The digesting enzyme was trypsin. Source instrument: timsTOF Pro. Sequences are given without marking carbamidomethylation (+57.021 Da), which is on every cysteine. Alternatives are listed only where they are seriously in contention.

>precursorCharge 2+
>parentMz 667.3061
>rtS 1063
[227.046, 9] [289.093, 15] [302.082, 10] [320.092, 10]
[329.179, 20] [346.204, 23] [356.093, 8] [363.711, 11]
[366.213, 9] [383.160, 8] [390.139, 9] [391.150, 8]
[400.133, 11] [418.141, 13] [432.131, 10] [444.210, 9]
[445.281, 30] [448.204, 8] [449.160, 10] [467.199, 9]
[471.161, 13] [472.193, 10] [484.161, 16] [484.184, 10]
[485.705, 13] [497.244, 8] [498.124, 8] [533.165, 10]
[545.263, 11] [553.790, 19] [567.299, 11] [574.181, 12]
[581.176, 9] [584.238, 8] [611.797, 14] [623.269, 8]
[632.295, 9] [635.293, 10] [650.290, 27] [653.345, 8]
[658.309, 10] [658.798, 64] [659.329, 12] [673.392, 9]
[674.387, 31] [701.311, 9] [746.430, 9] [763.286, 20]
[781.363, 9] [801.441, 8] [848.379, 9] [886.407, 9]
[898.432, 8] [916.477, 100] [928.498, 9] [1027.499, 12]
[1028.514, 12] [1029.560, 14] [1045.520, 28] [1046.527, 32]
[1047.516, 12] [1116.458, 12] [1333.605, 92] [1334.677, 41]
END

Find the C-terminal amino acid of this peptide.
K (lysine).

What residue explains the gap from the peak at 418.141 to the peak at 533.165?
The step is 115.024; asparagine (N) with deamidation has residue mass 115.027 and matches it.

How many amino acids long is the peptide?
The peptide is 12 residues long.

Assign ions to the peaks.
b2 at 289.093, y3-NH3 at 329.179, y3 at 346.204, y7-H2O 2+ at 363.711, a3 at 390.139, b3-H2O at 400.133, b3 at 418.141, y4 at 445.281, b4 at 533.165, precursor-H2O 2+ at 658.309, precursor-NH3 2+ at 658.798, y6 at 673.392, y8 at 801.441, y9 at 916.477, y10-H2O at 1027.499, y10 at 1045.520, y10 iso1 at 1046.527, b10 at 1116.458, precursor at 1333.605

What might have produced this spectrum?
1) CQEN[+0.9840]GAEVVQAK	confident, 99%

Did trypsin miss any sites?
Missed cleavages: none.